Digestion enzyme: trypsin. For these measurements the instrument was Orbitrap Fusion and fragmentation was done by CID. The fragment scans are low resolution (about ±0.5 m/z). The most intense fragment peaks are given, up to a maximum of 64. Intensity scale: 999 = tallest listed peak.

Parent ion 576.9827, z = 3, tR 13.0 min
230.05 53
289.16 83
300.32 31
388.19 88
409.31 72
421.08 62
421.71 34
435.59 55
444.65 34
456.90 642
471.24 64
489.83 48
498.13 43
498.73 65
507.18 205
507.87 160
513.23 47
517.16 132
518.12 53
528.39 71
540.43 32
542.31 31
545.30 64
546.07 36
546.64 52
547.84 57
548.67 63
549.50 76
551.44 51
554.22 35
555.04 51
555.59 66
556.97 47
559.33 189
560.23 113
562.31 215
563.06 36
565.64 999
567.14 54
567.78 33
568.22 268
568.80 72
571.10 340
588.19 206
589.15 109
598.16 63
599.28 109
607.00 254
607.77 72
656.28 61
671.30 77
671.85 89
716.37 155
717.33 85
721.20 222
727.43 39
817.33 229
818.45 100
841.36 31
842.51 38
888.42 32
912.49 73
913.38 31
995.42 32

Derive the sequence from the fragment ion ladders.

The neutral mass calculated from the precursor m/z 576.9827 and charge 3+ is 1727.926 Da.

Reading the y ions from the C-terminus, with water plus a proton (19.018) as the start:
y2 289.16: +270.14 = possibly N + R
y3 388.19: +99.03 = V
y4 517.16: +128.97 = E
y5 588.19: +71.03 = A
y6 716.37: +128.18 = Q
y7 817.33: +100.96 = T
y8 888.42: +71.09 = A
Gap from the last y ion to MH+: 840.51 = an open gap

b series (read from the N-terminus; start 1.007, a proton):
b2 471.24: +470.23 = possibly L/I + Q, after taking off the terminal +229.16
b3 599.28: +128.04 = Q
b4 727.43: +128.15 = Q
b5 841.36: +113.93 = N
b6 912.49: +71.13 = A

What the steps support is [470.23]QQNATQAEV[270.14]; they leave the rest open.

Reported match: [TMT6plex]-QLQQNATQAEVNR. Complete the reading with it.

[TMT6plex]-QL accounts for the 470.23 gap (calc. 470.306).
NR accounts for the 270.14 gap (calc. 270.144).
The peptide's calculated mass is 1727.912 Da.

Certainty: 99%
Annotated peaks: {"y2 +NR": 289.16, "y3 +V": 388.19, "y4 +E": 517.16, "y5 +A": 588.19, "y6 +Q": 716.37, "y7 +T": 817.33, "y7^2+": 409.31, "y8 +A": 888.42, "y8^2+": 444.65, "y10^2+ +QN": 565.64, "b2 +[TMT6plex]-QL": 471.24, "b3 +Q": 599.28, "b4 +Q": 727.43, "b5 +N": 841.36, "b6 +A": 912.49, "b6^2+": 456.90, "b7^2+ +T": 507.18, "b9^2+ +QA": 607.00, "b10^2+ +E": 671.30, "b11^2+ +V": 721.20, "b8-H2O^2+": 562.31, "y4 13C": 518.12, "y6 13C": 717.33, "y7 13C": 818.45, "b6 13C": 913.38}